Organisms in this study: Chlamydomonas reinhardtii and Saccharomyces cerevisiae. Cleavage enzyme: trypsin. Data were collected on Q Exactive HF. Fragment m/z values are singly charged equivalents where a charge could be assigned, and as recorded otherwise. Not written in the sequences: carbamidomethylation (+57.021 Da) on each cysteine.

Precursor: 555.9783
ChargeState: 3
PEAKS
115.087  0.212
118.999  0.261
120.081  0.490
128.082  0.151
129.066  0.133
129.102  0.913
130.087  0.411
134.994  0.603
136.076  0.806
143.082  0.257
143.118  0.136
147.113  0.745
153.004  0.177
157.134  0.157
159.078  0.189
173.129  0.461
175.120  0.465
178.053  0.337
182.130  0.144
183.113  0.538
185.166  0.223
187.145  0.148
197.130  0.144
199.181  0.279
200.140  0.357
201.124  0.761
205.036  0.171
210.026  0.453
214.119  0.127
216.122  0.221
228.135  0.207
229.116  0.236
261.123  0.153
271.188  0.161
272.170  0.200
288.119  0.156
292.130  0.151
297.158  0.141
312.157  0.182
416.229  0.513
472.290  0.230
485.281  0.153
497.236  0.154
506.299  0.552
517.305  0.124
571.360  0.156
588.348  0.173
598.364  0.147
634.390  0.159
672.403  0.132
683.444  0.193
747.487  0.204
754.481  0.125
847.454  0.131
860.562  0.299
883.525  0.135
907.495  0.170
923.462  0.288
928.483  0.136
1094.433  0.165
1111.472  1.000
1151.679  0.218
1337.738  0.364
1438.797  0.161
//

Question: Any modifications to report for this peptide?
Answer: No, there is none to report.

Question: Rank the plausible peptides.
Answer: QVTGEYQLLKPYVK [high, 99%]

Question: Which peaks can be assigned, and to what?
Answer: 147.113 = y1, 506.299 = y4, 634.390 = y5, 860.562 = y7, 1151.679 = y9, 1337.738 = y11, 1438.797 = y12, 228.135 = b2, 129.102 = y1-H2O, 130.087 = y1-NH3, 312.157 = b3-NH3, 497.236 = b5-H2O, 200.140 = a2, 288.119 = internal TGE, 136.076 = Imm-Y

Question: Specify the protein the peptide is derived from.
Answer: Small ribosomal subunit protein mS46 (RSM28, Q03430, Saccharomyces cerevisiae), residues 293 to 306.